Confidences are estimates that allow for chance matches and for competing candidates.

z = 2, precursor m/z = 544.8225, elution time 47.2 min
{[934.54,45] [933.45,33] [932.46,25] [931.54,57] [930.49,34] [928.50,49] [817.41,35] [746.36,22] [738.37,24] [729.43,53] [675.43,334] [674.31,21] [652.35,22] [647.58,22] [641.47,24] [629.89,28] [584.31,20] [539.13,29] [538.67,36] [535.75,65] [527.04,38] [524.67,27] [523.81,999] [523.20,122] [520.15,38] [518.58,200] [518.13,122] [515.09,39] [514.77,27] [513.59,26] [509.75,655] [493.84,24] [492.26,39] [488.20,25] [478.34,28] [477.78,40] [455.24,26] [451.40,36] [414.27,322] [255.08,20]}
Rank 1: (tmtpro)-AALDAAPR
Certainty: probable, 90%
Formula: C41[13C]7H82N12[15N]2O14; Precursor error: -0.6 ppm; Bond coverage: 3 of 7; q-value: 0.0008; Organism: Streptomyces formicae; Precursor neutral mass: 1087.630 Da; Residues whose order the peaks leave open: A1-D4, P7-R8
Explained peaks:
ion	m/z
y2-NH3	255.08
y4	414.27
b4	675.43
b5	746.36
b6	817.41

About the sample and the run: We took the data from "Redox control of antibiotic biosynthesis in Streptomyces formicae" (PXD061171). Species of origin: Streptomyces formicae. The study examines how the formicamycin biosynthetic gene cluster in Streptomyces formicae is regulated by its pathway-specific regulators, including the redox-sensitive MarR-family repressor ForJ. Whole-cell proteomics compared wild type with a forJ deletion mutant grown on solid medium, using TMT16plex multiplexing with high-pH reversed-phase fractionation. Sample conditions: material: whole-cell biomass; medium: SFM agar; time: 5 days growth. Digested with trypsin. Fragmentation by CID; spectra measured on Orbitrap Eclipse. Low-resolution MS/MS; allow 0.5 m/z on fragment masses.